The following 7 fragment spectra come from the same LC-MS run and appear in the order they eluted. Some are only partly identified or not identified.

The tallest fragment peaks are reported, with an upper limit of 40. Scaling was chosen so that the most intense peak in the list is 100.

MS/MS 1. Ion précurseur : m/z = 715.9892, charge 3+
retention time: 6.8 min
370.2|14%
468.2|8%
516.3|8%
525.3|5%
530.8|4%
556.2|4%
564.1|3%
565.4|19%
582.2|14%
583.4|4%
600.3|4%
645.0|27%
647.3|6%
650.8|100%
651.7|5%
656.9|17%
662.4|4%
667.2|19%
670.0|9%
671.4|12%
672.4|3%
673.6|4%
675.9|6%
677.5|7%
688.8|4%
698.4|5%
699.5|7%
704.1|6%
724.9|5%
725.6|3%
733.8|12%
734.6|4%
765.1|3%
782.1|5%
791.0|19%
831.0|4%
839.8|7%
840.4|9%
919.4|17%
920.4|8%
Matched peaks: {"y6": 650.8, "y9": 919.4, "y13^2+": 733.8, "b2": 468.2, "b7^2+": 530.8, "b10^2+": 698.4, "y15-H3PO4^2+": 791.0, "b2-H3PO4": 370.2, "b4-H3PO4": 582.2, "b3 or b8-H3PO4^2+": 565.4, "b4-H3PO4 isotope": 583.4, "y6 isotope": 651.7, "y9 isotope": 920.4}
Likeliest peptide: [TMT6plex]-AS[Phospho]PDSRHS[Phospho]PATISSSTR (60%); else [TMT6plex]-ASPDS[Phospho]RHS[Phospho]PATISSSTR (10%); else [TMT6plex]-AS[Phospho]PDSRHSPATISS[Phospho]STR (5%); else [TMT6plex]-AS[Phospho]PDSRHSPATISSS[Phospho]TR (5%)

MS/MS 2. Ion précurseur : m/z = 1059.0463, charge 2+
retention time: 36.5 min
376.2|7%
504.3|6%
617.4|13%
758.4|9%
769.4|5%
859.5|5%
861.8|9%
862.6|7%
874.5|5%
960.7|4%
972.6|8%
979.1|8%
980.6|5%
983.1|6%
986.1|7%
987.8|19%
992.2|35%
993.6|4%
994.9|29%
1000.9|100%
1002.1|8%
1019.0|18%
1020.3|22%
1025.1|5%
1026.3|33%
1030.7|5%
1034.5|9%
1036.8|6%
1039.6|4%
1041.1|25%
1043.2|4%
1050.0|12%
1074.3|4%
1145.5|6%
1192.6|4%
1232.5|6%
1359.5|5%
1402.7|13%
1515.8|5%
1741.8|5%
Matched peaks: {"y1": 376.2, "y2": 504.3, "y3": 617.4, "y10": 1359.5, "b5": 758.4, "b6": 859.5, "b9": 1145.5, "b10": 1232.5, "b14": 1741.8, "y6-H3PO4": 874.5, "b12-H3PO4": 1402.7, "b13-H3PO4": 1515.8, "precursor-H2O^2+": 1050.0}
Likeliest peptide: [TMT6plex]-LTANETQSASST[Phospho]LQK[TMT6plex] (60%); else [TMT6plex]-LTANETQSASS[Phospho]TLQK[TMT6plex] (30%); else [TMT6plex]-LTANETQSAS[Phospho]STLQK[TMT6plex] (5%)

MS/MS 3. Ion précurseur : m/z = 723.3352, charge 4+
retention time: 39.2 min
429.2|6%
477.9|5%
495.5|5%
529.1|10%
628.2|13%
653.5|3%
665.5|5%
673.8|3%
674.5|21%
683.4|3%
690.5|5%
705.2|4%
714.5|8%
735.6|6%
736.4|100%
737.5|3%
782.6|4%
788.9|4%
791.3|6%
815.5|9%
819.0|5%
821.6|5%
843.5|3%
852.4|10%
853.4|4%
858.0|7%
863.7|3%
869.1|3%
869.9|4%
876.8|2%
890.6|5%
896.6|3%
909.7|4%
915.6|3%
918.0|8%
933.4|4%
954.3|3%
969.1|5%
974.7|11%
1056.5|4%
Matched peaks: {"y4": 429.2, "y10": 1056.5, "y17^2+": 933.4, "b4": 628.2, "b5": 791.3, "b6": 954.3, "b13^2+": 852.4, "b14^2+": 918.0, "y10^2+ or a3": 529.1}
Likeliest peptide: [TMT6plex]-QQAAYYAQTS[Phospho]PQGMPQHPPAPQGQ (80%); else [TMT6plex]-QQAAYYAQT[Phospho]SPQGMPQHPPAPQGQ (5%)

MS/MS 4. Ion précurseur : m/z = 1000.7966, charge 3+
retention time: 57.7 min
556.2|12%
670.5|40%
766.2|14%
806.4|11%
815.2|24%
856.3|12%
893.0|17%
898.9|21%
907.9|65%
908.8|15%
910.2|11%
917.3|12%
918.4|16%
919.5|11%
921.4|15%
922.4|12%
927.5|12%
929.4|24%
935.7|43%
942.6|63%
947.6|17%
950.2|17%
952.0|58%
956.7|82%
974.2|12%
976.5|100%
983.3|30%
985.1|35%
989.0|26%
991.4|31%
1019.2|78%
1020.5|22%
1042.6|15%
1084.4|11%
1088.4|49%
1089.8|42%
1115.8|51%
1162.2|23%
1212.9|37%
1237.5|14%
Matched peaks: {"y5": 806.4, "y6": 921.4, "y7": 1084.4, "y10^2+": 670.5, "y13^2+": 856.3, "y16^2+": 991.4, "b7": 918.4, "b20^2+": 1162.2, "b17-H3PO4^2+": 910.2, "b17-H2O^2+": 950.2, "y16-H3PO4^2+ or y15^2+": 942.6, "b7 isotope": 919.5}
Likeliest peptide: [TMT6plex]-QSPGTSMTPSSGS[Phospho]FPSAYDQQSSK[TMT6plex] (25%); else [TMT6plex]-QSPGTSMTPSS[Phospho]GSFPSAYDQQSSK[TMT6plex] (15%); else [TMT6plex]-QSPGTSMT[Phospho]PSSGSFPSAYDQQSSK[TMT6plex] (15%); else [TMT6plex]-QSPGTSMTPS[Phospho]SGSFPSAYDQQSSK[TMT6plex] (10%)

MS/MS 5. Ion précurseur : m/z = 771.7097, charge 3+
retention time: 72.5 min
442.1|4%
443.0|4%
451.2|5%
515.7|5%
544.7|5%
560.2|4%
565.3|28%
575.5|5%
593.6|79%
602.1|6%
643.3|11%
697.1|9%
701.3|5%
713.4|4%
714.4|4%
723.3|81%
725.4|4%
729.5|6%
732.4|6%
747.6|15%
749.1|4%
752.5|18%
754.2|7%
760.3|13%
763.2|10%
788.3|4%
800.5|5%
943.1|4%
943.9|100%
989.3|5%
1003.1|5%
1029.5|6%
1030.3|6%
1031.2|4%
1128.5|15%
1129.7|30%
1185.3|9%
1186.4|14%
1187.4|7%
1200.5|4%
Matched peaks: {"y7": 725.4, "y9": 989.3, "y11": 1185.3, "y11^2+": 593.6, "y12^2+": 643.3, "y14^2+": 763.2, "b5": 701.3, "b6": 788.3, "b8": 1029.5, "b9": 1128.5, "y14-H3PO4^2+": 714.4, "a6": 760.3}
Likeliest peptide: [TMT6plex]-DALGDSLQVPVS[Phospho]PSSTTSSR (80%)

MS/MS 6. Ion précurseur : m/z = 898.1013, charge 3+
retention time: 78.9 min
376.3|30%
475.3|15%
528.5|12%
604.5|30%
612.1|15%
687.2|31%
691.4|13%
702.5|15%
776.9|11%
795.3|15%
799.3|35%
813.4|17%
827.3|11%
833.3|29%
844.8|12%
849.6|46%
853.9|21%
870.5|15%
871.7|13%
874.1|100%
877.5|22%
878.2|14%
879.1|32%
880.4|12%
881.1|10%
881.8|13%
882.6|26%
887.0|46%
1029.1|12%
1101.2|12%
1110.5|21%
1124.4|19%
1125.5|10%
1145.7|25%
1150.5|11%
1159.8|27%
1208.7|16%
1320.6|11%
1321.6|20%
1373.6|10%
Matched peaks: {"y1": 376.3, "y2": 475.3, "y3": 604.5, "y4": 691.4, "y8": 1124.4, "y10^2+": 687.2, "b10": 1320.6, "y6-H2O": 877.5, "y14-H2O^2+": 882.6, "b6-H3PO4": 813.4, "b10-H3PO4^2+": 612.1, "b15-H3PO4^2+": 879.1, "b19-H3PO4^2+": 1110.5, "b11-H2O^2+ or a5": 702.5, "y8 isotope": 1125.5}
Likeliest peptide: [TMT6plex]-DLGSQT[Phospho]PQALTFNDGM[Oxidation]SEVK[TMT6plex] (60%); else [TMT6plex]-DLGS[Phospho]QTPQALTFNDGM[Oxidation]SEVK[TMT6plex] (25%)

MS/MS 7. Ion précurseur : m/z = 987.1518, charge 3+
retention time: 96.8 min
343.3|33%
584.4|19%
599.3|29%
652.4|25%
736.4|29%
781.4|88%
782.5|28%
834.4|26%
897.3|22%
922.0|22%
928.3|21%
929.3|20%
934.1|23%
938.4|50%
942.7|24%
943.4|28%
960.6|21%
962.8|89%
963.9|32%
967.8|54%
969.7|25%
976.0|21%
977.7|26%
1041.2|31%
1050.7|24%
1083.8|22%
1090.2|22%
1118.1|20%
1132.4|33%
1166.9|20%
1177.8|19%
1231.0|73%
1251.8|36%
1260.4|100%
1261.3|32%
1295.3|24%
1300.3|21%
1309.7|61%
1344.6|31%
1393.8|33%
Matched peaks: {"y6": 834.4, "y9^2+": 584.4, "y18^2+": 1090.2, "b1": 343.3, "b4": 652.4, "b5": 781.4, "b7": 977.7, "b9": 1177.8, "b14^2+": 897.3, "b18^2+": 1132.4, "y5-H3PO4": 599.3, "y6-H3PO4": 736.4, "y16-H3PO4^2+": 943.4, "y22-H2O^2+": 1300.3, "b7-NH3": 960.6, "b20-H3PO4^2+": 1231.0, "b22-H3PO4^2+": 1344.6, "y18-H3PO4^2+ or y17^2+": 1041.2, "y21^2+ or y22-H3PO4^2+": 1260.4, "b5 isotope": 782.5}
Likeliest peptide: [TMT6plex]-LPVIEPVSINEENEGFEHNT[Phospho]QVR (98%)
Chemical formula: C123[13C]4H201N33[15N]O45P
Error: +0.3 ppm
Explained intensity: 52%
Order not shown by the fragments: P2-I4, P6-V7, S8-I9, N10-E14, G15-E17, N19-R23

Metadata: Organism: Homo sapiens. Recorded for this sample: strain: HEK293T; material: cells; extract: phosphopeptide enrichment (Fe-NTA); fraction: 5. Protease for the digest: trypsin. Fragment spectra were generated by CID and measured on Orbitrap Fusion Lumos. Fragment masses are of low resolution, good to about 0.5 m/z.